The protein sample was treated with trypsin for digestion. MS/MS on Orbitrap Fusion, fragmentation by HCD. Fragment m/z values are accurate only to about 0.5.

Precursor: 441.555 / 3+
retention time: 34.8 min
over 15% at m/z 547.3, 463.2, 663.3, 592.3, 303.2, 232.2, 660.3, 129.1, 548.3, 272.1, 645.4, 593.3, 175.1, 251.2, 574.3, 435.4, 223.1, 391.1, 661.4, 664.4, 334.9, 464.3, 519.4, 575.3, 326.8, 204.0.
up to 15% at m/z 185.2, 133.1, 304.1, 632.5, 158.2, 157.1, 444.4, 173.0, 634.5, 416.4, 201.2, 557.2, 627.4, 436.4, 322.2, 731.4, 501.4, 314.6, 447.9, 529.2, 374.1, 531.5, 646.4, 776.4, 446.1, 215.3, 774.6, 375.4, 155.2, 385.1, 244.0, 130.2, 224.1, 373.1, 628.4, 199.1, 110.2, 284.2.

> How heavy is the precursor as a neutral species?
1321.643 Da, where the mass equals 3 times (m/z − 1.00728).

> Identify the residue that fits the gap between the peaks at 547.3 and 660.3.
Delta = 113.0; match: leucine or isoleucine (L/I) (residue mass 113.1).

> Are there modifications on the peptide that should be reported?
Yes, it bears carbamidomethylation on C9.

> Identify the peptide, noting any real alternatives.
KFDGVLAEC[Carbamidomethyl]AGR
Match confidence: almost certain, 99%
Alternative assignments: -

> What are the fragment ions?
y1 (175.1), y2 (232.2), y3 (303.2), y4 (463.2), y5 (592.3), y6 (663.3), y7 (776.4), b3 (391.1), b5 (547.3), b6 (660.3), b7 (731.4), y1-H2O (157.1), y5-H2O (574.3), y4 iso1 (464.3), b5 iso1 (548.3), y5 iso1 (593.3), b6 iso1 (661.4), y6 iso1 (664.4)

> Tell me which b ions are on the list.
b3, b5, b6 and b7.